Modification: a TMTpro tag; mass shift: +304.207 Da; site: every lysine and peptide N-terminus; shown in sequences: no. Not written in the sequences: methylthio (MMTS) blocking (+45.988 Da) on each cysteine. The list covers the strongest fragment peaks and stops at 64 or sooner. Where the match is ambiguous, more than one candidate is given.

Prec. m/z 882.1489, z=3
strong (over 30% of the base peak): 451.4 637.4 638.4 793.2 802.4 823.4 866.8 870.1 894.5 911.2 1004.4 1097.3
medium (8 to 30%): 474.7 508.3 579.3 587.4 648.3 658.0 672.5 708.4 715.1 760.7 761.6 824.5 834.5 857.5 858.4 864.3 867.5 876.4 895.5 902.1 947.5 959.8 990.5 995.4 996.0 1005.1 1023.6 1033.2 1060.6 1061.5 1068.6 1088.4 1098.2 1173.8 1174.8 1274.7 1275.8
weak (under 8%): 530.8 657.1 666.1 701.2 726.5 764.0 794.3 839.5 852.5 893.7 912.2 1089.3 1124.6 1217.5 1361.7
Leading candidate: FQLSNS[Phospho]GPNSTIKMK - 0.50; or FQLS[Phospho]NSGPNSTIKMK - 0.35
These differ only in where the modification sits.
Organism: Homo sapiens; Observed mass: 2643.425 Da
Fragment matches (top candidate): [(451.4, "y1"), (764.0, "y8++"), (894.5, "b5"), (895.5, "b5 iso1"), (1033.2, "y13++"), (1097.3, "y14++")]

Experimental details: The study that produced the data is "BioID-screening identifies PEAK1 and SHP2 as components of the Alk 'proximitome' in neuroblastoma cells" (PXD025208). Sample from Homo sapiens. Sample conditions: strain: neuroblastoma cell line expressing inducible ALK-BirA*; material: cells; extract: streptavidin pull-down of biotinylated proteins. Protease: trypsin. Setup: Orbitrap Fusion Lumos, CID. MS2 resolution: low (0.5 m/z tolerance).